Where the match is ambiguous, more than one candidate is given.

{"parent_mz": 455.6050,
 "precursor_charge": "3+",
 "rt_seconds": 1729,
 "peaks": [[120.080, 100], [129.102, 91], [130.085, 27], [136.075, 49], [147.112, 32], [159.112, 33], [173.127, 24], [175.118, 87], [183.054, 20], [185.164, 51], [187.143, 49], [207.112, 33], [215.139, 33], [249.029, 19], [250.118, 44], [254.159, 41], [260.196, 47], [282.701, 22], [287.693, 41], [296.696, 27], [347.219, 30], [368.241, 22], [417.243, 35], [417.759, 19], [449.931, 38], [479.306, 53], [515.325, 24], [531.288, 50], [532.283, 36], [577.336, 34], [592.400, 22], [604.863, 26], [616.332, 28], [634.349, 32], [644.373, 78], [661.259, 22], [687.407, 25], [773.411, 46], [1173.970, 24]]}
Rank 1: RPPKLELNLER
Confidence: 99%
Modified residues: none
Molecular formula: C60H105N19O17
Theoretical neutral mass: 1363.7936 Da
Bond coverage: 8 of 10
Protein's organism: Caenorhabditis elegans
Measured neutral mass: 1363.793 Da
Residues the ladder does not order: P3-K4, L9-E10
Assignments: y1 at 175.118; b2 at 254.159; b5-18(2+) at 287.693; b5(2+) at 296.696; y3 at 417.243; b7(2+) at 417.759; prec-17(3+) at 449.931; b4 at 479.306; y4 at 531.288; b5 at 592.400; y10(2+) at 604.863; y5 at 644.373; y6 at 773.411

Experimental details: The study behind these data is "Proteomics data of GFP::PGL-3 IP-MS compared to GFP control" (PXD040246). The sample comes from Caenorhabditis elegans. Experimental condition: material: embryos; treatment: heat stress (26 °C); extract: GFP-Trap immunoprecipitation. Protein cleavage by trypsin. Fragmentation by HCD; spectra measured on Orbitrap Exploris 480.